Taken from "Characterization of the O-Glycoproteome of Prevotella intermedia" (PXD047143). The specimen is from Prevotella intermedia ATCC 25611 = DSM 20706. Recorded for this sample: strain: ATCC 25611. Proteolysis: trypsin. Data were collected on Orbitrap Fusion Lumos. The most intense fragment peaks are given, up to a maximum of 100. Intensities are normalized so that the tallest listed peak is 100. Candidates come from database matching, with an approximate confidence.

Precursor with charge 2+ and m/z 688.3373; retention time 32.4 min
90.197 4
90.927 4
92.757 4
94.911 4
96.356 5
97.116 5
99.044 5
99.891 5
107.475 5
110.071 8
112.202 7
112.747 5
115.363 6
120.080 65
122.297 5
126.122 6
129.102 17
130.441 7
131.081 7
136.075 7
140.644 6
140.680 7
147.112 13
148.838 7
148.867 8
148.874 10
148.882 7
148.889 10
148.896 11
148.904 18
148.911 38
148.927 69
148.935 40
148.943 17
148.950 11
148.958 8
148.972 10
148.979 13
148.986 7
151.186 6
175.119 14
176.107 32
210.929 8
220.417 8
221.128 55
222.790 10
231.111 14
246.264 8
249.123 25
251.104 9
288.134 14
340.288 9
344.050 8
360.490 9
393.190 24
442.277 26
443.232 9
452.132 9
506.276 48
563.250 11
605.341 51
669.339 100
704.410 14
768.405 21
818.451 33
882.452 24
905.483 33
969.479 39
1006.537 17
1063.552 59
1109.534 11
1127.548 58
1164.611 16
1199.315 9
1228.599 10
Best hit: FTGTSNVYLAM[Oxidation]R, very strong
Mods: oxidation on M11; Elemental formula: C60H94N16O19S; Theoretical neutral mass: 1374.6602 Da; Error: -0.1 ppm; Share of listed intensity explained: 57%; Bonds covered: 9 of 11; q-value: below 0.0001; Order not fixed by the main ion series: G3-T4, A10-M11
Fragment matches: 120.080: immonium F, 136.075: immonium Y, 175.119: y1, 221.128: a2, 231.111: b2-H2O, 249.123: b2, 288.134: b3-H2O, 393.190: y3, 442.277: y4-CH4SO, 506.276: y4, 605.341: y5-CH4SO, 669.339: y5, 704.410: y6-CH4SO, 768.405: y6, 818.451: y7-CH4SO, 882.452: y7, 905.483: y8-CH4SO, 969.479: y8, 1006.537: y9-CH4SO, 1063.552: y10-CH4SO, 1109.534: y10-H2O, 1127.548: y10, 1228.599: y11